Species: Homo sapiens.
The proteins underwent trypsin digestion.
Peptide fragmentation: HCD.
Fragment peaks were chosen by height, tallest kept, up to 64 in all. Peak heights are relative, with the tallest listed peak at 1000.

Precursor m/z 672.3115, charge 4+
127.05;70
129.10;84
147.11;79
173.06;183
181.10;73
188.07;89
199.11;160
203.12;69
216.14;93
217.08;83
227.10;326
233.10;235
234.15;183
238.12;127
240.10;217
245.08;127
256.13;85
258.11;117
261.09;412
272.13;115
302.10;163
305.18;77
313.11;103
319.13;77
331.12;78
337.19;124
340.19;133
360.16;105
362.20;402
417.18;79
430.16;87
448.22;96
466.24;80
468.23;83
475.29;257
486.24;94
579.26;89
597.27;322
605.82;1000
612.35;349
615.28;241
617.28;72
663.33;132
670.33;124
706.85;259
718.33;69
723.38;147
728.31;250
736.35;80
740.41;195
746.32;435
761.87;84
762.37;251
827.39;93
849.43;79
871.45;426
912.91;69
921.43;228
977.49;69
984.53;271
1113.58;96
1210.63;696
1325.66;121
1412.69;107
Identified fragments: y11^2 = 605.82 | y11 = 1210.63 | b7 = 746.32 | y8 = 871.45 | b2 = 261.09 | y4 = 362.20 | y6 = 612.35 | PE internal = 227.10 | b6-H2O = 597.27 | y9 = 984.53 | y13^2 = 706.85 | y5 = 475.29 | y14-NH3^2 = 762.37 | b7-H2O = 728.31 | b6 = 615.28 | a2 = 233.10 | y17^2 = 921.43 | EQ-H2O internal = 240.10 | y7 = 740.41 | GD internal = 173.06 | y2 = 234.15 | GDE internal = 302.10 | PT internal = 199.11 | y7-NH3 = 723.38 | PEL internal = 340.19 | y12^2 = 663.33 | DE internal = 245.08 | GPT-H2O internal = 238.12 | y12 = 1325.66 | EQ internal = 258.11 | VGD internal = 272.13 | y13 = 1412.69 | b3 = 360.16 | QSD-H2O internal = 313.11 | y10 = 1113.58 | PTMVG internal = 486.24 | y2-H2O = 216.14 | GDEQ internal = 430.16 | GPT internal = 256.13 | y14-H2O^2 = 761.87 | y1-H2O = 129.10 | DE-CO internal = 217.08 | PELMQH internal = 736.35 | b4 = 417.18 | y1 = 147.11 | QSD internal = 331.12 | y3 = 305.18 | PT-H2O internal = 181.10 | a7 = 718.33 | y17-NH3^2 = 912.91
Peptide candidates:
* MEVGPTMVGDEQSDPELMQHLGASK (confident)
Formula: C111H180N30O41S3 | Theoretical neutral mass: 2685.2084 Da | Intensity explained: 89% | Protein match: GTP cyclohydrolase 1 feedback regulatory protein (GCHFR, P30047) | Residues: 12-36 | Neutral mass: 2685.217 Da | Order not shown by the fragments: M1-E2, P5-T6, G9-Q12